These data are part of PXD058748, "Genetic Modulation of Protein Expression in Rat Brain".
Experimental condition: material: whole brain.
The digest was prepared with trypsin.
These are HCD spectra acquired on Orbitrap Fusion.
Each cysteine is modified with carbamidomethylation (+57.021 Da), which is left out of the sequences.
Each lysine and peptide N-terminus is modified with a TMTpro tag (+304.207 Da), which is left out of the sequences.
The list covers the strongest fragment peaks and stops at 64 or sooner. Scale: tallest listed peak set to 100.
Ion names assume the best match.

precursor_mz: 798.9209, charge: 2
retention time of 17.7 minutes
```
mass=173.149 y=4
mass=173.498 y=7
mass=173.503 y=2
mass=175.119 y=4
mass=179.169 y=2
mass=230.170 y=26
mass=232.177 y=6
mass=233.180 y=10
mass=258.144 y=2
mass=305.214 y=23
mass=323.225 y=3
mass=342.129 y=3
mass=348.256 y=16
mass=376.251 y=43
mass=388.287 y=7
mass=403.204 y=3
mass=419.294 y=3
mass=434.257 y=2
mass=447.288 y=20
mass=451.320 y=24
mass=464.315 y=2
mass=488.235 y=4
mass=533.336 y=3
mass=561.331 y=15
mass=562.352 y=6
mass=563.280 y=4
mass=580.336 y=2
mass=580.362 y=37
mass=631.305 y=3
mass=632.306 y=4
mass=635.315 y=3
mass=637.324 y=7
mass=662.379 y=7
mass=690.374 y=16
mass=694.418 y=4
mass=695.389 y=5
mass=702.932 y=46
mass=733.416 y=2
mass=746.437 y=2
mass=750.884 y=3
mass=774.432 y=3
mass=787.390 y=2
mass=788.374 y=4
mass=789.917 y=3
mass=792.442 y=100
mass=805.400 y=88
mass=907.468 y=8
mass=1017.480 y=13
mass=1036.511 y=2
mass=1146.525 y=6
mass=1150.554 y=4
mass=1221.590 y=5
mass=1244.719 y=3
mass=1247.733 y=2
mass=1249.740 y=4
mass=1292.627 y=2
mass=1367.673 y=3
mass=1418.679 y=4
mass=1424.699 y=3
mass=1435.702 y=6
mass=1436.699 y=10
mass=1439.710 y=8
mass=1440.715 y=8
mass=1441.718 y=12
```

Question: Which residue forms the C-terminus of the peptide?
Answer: K, lysine.

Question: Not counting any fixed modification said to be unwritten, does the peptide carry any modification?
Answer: Negative.

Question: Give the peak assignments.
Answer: whole tag at 305.214 | EDP internal at 342.129 | a_1 at 348.256 | b_1 at 376.251 | a_2 at 419.294 | b_2 at 447.288 | y_1 at 451.320 | a_3 at 533.336 | b_3 at 561.331 | y_2-H2O at 562.352 | y_2 at 580.362 | a_4 at 662.379 | b_4 at 690.374 | y_3 at 695.389 | y_4-H2O at 774.432 | b_5-H2O at 787.390 | b_5-NH3 at 788.374 | parent-H2O++ at 789.917 | y_4 at 792.442 | b_5 at 805.400 | y_5 at 907.468 | b_7 at 1017.480 | y_6 at 1036.511 | b_8 at 1146.525 | y_7 at 1150.554 | y_8 at 1221.590

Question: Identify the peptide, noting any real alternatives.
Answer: AANEDPDEK (99%)

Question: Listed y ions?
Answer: y1, y2, y3, y4, y5, y6, y7 and y8.

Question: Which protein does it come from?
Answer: Cyclic AMP-dependent transcription factor ATF-2 (Atf2, Q00969), residues 328 to 336.

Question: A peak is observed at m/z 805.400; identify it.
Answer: The ion observed at m/z 805.400 is b_5. It represents the first 5 residues (AANED), charge 1+.

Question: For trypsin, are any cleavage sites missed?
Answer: None present.